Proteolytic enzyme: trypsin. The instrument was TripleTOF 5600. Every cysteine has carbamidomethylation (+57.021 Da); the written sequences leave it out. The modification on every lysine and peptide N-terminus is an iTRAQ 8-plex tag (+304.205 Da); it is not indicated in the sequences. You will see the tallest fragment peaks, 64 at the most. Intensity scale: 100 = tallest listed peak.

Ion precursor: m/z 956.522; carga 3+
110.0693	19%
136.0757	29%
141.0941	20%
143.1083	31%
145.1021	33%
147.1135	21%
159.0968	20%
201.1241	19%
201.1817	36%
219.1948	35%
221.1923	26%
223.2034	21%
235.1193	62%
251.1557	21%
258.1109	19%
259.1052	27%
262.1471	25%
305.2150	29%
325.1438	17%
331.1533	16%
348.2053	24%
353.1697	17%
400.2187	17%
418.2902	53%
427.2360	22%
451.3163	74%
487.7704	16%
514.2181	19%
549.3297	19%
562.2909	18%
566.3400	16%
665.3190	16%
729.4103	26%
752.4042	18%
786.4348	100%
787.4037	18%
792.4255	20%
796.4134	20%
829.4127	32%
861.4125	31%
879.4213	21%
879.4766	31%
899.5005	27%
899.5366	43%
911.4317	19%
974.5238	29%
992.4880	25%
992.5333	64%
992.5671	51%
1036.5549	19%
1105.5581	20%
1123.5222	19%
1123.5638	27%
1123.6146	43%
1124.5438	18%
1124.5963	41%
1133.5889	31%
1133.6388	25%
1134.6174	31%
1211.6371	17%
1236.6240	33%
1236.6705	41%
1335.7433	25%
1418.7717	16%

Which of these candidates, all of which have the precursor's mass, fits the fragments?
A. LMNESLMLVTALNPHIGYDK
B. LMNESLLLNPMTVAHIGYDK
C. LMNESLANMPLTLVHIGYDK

Result: A, LMNESLMLVTALNPHIGYDK. Tally of matched b and y ions: 14 for A, 10 for B and 10 for C.

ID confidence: almost certain, 99%
Annotation:
110.0693,imm. H
136.0757,imm. Y
400.2187,internal-TALN
418.2902,b1
451.3163,y1
549.3297,b2
566.3400,y2
729.4103,y3
786.4348,y4
792.4255,b4
899.5005,y5
974.5238,b6-H2O
992.5333,b6
1036.5549,y6
1105.5581,b7-H2O
1123.5638,b7
1133.6388,y7
1236.6705,b8
1335.7433,b9
1418.7717,b10-H2O